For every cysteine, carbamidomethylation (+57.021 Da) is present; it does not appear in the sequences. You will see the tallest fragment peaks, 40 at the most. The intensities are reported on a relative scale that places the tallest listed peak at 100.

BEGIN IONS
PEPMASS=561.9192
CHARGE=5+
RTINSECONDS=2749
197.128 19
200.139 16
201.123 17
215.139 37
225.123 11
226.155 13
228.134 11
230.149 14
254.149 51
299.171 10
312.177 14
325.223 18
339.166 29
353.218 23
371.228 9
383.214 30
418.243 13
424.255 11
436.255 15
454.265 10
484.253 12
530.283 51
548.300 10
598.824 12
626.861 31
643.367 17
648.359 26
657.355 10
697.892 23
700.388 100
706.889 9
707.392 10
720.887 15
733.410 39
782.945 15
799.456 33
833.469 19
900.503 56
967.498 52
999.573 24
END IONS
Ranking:
* ITNAKELEDKINALPGVVTVGLFAHR [good]
Modified residues: none | Monoisotopic mass: 2804.5549 Da | Mass error: +1.7 ppm | Explained intensity: 64% | Backbone bonds with an ion: 12 of 25 | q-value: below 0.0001 | Protein: Ribose-5-phosphate isomerase A (rpiA, B6EKP6) | Stretches of unproven order: I1-T2, N3-E6, L7-A13, P15-V17, H25-R26
Fragment matches: 312.177 (y2) | 383.214 (y3) | 530.283 (y4) | 643.367 (y5) | 700.388 (y6) | 799.456 (y7) | 900.503 (y8) | 999.573 (y9) | 626.861 (y12 2+) | 418.243 (y12 3+) | 215.139 (b2) | 657.355 (b6) | 720.887 (b13 2+) | 197.128 (b2-H2O) | 200.139 (int. AK) | 201.123 (int. VT) | 228.134 (int. IN) | 254.149 (int. PGV) | 299.171 (int. INA) | 353.218 (int. PGVV) | 371.228 (int. KEL) | 454.265 (int. PGVVT)

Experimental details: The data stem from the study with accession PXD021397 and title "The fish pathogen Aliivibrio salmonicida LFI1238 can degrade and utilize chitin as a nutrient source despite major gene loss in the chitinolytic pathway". In terms of species, the sample is from Aliivibrio salmonicida LFI1238. Enzyme: trypsin. Run on Q Exactive, fragmented with HCD.